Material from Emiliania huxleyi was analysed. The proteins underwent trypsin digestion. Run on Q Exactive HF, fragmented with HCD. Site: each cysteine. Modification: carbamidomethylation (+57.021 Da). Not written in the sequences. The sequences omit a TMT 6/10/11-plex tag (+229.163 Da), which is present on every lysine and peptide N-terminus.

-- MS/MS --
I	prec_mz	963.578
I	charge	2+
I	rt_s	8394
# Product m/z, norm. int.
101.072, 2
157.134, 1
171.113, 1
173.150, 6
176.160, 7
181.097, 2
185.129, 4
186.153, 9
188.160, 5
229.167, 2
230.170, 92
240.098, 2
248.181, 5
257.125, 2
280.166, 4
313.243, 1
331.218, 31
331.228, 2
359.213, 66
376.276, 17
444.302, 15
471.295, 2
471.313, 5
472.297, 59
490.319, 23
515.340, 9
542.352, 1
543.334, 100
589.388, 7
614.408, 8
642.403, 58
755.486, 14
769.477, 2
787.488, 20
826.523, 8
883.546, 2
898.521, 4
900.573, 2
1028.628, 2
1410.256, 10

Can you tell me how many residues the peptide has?
Peptide length = 14 residues.

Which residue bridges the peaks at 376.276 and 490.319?
gap=114.043; residue=asparagine (N); residue mass=114.043

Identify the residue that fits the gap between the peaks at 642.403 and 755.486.
The interval measures 113.083 and matches leucine or isoleucine (L/I), residue mass 113.084.

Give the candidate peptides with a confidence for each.
- ELAVIAGQQPTVNK (almost certain)

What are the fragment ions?
376.28 y1+ | 490.32 y2+ | 589.39 y3+ | 787.49 y5+ | 359.21 b1+ | 472.30 b2+ | 543.33 b3+ | 642.40 b4+ | 755.49 b5+ | 826.52 b6+ | 883.55 b7+ | 769.48 y5-H2O+ | 898.52 y6-NH3+ | 331.22 a1+ | 444.30 a2+ | 515.34 a3+ | 614.41 a4+ | 157.13 int. LA-CO | 171.11 int. AV | 185.13 int. LA | 257.13 int. QQ | 101.07 immonium Q | 230.17 whole tag

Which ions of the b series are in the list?
b1, b2, b3, b4, b5, b6 and b7.